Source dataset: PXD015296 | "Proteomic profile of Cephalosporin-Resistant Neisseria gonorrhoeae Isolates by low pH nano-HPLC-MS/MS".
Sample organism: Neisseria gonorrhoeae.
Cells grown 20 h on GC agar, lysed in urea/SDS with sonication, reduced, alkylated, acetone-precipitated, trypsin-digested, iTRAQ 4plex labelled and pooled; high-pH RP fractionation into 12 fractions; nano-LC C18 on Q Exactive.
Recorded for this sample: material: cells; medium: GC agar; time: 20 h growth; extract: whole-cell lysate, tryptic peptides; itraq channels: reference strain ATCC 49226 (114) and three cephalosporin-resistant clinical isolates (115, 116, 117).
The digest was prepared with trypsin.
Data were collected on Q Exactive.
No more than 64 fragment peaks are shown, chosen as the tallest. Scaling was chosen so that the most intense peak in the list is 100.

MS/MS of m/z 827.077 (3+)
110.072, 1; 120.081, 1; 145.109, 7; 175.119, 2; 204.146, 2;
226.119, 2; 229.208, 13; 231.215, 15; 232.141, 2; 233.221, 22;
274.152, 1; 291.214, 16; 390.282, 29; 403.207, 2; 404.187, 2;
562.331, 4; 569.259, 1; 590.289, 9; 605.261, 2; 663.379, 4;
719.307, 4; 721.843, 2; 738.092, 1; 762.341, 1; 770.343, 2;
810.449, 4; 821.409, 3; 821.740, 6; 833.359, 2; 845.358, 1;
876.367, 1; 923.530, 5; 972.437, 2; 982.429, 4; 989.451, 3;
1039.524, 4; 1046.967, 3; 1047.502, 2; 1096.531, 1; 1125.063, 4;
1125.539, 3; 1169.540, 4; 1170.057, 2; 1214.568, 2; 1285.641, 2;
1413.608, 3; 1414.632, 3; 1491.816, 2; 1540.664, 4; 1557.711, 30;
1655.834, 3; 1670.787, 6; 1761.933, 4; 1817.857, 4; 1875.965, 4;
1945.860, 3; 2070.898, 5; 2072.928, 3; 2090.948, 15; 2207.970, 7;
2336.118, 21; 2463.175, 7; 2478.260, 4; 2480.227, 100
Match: [+144.1021]-SGNSNNNRPQVEDLFTGDVK[+144.1021]
Confidence in the match: 0.90
Chemical formula: C98[13C]6H167N31[15N]2O37
Theoretical neutral mass: 2478.2343 Da
Matched intensity: 22%
Fragment assignments:
110.072, 1 unknown; 120.081, 1 imm(F); 145.109, 7 intact tag; 175.119, 2 unknown; 204.146, 2 a(1);
226.119, 2 unknown; 229.208, 13 unknown; 231.215, 15 unknown; 232.141, 2 b(1); 233.221, 22 unknown;
274.152, 1 unknown; 291.214, 16 y(1); 390.282, 29 y(2); 403.207, 2 b(3); 404.187, 2 unknown;
562.331, 4 y(4); 569.259, 1 unknown; 590.289, 9 unknown; 605.261, 2 unknown; 663.379, 4 y(5);
719.307, 4 unknown; 721.843, 2 unknown; 738.092, 1 unknown; 762.341, 1 unknown; 770.343, 2 b(13)-NH3 2+;
810.449, 4 y(6); 821.409, 3 precursor-NH3 3+; 821.740, 6 precursor-NH3 3+ M+1; 833.359, 2 unknown; 845.358, 1 unknown;
876.367, 1 unknown; 923.530, 5 y(7); 972.437, 2 unknown; 982.429, 4 unknown; 989.451, 3 unknown;
1039.524, 4 unknown; 1046.967, 3 unknown; 1047.502, 2 unknown; 1096.531, 1 unknown; 1125.063, 4 unknown;
1125.539, 3 unknown; 1169.540, 4 unknown; 1170.057, 2 unknown; 1214.568, 2 unknown; 1285.641, 2 unknown;
1413.608, 3 unknown; 1414.632, 3 unknown; 1491.816, 2 unknown; 1540.664, 4 unknown; 1557.711, 30 unknown;
1655.834, 3 unknown; 1670.787, 6 unknown; 1761.933, 4 y(14); 1817.857, 4 unknown; 1875.965, 4 y(15);
1945.860, 3 unknown; 2070.898, 5 unknown; 2072.928, 3 b(18)-NH3; 2090.948, 15 unknown; 2207.970, 7 unknown;
2336.118, 21 unknown; 2463.175, 7 unknown; 2478.260, 4 unknown; 2480.227, 100 unknown